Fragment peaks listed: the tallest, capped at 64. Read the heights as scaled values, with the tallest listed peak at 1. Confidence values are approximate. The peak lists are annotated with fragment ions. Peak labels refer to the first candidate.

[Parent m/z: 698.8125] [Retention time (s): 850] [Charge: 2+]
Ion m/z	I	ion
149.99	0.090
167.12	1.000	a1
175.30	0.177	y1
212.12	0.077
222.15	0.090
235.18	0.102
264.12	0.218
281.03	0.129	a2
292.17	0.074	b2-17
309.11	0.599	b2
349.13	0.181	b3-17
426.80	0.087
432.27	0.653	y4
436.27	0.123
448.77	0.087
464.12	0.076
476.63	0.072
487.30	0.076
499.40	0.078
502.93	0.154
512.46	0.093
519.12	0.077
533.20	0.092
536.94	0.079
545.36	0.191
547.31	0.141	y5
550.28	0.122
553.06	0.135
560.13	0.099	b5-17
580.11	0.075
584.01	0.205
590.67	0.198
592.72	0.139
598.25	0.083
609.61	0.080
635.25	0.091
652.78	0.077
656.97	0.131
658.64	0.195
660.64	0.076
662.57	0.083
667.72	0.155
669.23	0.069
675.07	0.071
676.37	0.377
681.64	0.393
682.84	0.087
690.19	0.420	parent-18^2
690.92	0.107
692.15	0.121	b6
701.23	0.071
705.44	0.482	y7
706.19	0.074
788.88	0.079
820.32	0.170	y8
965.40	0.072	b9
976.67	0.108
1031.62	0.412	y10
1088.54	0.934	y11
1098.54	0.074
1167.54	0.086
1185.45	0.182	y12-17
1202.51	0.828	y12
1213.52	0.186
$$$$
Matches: {"[+57.0215]-HNGPNDASDGTVR": "50%", "H[+57.0215]NGPNDASDGTVR": "40%"}
Too few site-determining ions to place the modification firmly.
Protein: Heterogeneous nuclear ribonucleoprotein H3 (HNRNPH3, P31942)
Position in protein: 7-19
Organism: Homo sapiens
Observed mass: 1395.610 Da

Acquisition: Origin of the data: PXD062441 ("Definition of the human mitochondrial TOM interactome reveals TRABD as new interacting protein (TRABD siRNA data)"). Origin (species): Homo sapiens. The sample: strain: HEK293 Flp-In T-REx; material: whole cell lysate; medium: SILAC DMEM high glucose with 10% dialyzed FBS; time: 72 h after siRNA transfection; silac mix: TRABD siRNA versus non-targeting siRNA. Peptides were generated by digestion with trypsin. Run on Orbitrap Ascend, fragmented with HCD. Fragment masses are of low resolution, good to about 0.5 m/z.